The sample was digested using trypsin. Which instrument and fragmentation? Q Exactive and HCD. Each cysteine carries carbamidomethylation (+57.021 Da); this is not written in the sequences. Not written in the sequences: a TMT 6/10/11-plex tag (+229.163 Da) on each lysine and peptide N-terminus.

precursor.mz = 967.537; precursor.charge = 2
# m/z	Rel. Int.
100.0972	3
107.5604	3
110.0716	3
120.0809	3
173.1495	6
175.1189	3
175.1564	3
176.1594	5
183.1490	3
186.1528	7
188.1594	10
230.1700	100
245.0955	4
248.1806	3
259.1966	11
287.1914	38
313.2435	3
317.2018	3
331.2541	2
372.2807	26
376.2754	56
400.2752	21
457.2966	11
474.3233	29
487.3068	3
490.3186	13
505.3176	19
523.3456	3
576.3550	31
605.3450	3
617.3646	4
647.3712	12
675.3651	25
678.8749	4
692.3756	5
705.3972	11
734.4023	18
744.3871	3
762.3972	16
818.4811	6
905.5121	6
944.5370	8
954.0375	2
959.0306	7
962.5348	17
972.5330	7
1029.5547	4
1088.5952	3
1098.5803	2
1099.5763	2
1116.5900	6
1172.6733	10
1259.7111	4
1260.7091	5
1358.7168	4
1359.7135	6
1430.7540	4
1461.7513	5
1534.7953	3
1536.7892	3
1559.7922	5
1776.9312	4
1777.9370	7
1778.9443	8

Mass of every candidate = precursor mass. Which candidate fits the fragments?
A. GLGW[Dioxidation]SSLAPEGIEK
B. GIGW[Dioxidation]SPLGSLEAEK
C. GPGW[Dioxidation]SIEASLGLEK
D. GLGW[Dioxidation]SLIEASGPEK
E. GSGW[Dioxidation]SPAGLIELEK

GIGW[Dioxidation]SPLGSLEAEK, candidate B.

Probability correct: 90%
Peak assignments: 376.2754 y1, 505.3176 y2, 576.3550 y3, 705.3972 y4, 818.4811 y5, 905.5121 y6, 962.5348 y7, 1172.6733 y9, 1259.7111 y10, 1534.7953 y12, 287.1914 b1, 400.2752 b2, 457.2966 b3, 675.3651 b4, 762.3972 b5, 972.5330 b7, 1029.5547 b8, 1116.5900 b9, 1358.7168 b11, 487.3068 y2-H2O, 744.3871 b5-H2O, 1098.5803 b9-H2O, 259.1966 a1, 372.2807 a2, 647.3712 a4, 734.4023 a5, 944.5370 a7, 1088.5952 a9, 230.1700 tag ion, 1099.5763 b9-H2O M+1, 1260.7091 y10 M+1, 1359.7135 b11 M+1